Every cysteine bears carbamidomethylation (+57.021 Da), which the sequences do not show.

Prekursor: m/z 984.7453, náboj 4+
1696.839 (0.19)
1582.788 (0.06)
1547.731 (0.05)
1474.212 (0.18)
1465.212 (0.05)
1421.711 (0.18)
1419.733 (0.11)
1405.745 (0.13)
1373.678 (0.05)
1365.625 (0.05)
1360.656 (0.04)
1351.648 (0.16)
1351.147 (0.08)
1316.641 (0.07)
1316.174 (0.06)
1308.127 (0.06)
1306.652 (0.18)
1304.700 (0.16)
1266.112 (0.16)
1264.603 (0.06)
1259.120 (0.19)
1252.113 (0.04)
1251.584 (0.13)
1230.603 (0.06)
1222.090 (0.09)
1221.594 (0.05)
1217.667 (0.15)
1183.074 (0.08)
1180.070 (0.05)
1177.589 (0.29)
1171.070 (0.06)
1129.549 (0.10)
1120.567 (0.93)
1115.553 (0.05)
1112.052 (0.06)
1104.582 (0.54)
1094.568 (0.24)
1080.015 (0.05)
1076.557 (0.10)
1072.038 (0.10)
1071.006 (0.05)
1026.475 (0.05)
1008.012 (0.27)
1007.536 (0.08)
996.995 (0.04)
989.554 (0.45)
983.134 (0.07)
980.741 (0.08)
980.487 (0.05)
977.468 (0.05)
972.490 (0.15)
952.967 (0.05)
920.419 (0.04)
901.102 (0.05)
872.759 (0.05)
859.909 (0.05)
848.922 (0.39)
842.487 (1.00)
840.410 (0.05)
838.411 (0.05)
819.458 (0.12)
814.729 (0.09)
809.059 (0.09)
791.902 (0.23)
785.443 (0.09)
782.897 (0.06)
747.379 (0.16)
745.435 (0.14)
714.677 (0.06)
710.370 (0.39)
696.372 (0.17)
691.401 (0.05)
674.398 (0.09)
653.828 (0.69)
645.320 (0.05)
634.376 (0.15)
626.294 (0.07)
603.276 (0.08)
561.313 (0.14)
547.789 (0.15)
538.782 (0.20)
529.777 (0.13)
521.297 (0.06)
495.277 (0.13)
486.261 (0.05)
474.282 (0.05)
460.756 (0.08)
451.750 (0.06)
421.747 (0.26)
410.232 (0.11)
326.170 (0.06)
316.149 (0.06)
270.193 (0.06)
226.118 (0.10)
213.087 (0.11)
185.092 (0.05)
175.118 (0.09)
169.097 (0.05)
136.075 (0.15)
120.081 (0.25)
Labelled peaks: -
Top candidate: unassigned

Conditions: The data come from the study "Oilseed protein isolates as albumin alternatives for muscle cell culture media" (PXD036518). Enzyme: trypsin. Fragmentation: HCD; instrument: Orbitrap Exploris 480.